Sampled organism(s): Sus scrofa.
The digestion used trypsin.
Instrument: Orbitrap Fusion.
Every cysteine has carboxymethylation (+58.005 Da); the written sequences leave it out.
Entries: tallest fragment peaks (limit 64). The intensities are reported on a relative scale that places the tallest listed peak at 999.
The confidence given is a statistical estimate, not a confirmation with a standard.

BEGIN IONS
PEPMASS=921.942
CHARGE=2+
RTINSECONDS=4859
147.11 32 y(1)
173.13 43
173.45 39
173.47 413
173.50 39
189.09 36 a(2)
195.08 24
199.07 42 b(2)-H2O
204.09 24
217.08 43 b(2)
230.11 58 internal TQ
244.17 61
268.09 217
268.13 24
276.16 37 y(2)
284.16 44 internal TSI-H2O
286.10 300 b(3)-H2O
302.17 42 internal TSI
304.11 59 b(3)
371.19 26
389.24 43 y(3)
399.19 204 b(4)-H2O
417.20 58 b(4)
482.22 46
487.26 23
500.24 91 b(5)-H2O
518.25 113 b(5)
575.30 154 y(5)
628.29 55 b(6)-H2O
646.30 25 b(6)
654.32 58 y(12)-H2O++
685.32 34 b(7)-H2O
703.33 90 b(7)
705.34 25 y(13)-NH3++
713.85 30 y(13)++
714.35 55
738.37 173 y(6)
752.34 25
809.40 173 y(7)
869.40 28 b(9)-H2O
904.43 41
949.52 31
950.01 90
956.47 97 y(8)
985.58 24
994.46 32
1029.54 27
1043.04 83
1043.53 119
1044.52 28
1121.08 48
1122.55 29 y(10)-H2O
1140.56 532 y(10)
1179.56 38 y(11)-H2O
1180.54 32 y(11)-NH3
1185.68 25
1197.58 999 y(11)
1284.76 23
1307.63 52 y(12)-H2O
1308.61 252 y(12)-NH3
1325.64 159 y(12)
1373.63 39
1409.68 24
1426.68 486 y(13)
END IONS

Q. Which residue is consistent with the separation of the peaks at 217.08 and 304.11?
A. Gap: 87.03 | Match: serine (S) | Residue mass: 87.03

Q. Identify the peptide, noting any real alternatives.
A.
- DTSITQGPSFAYGELEK - very high

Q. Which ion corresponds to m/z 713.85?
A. The m/z 713.85 peak is y(13)++, meaning the last 13 residues (TQGPSFAYGELEK), charge 2+.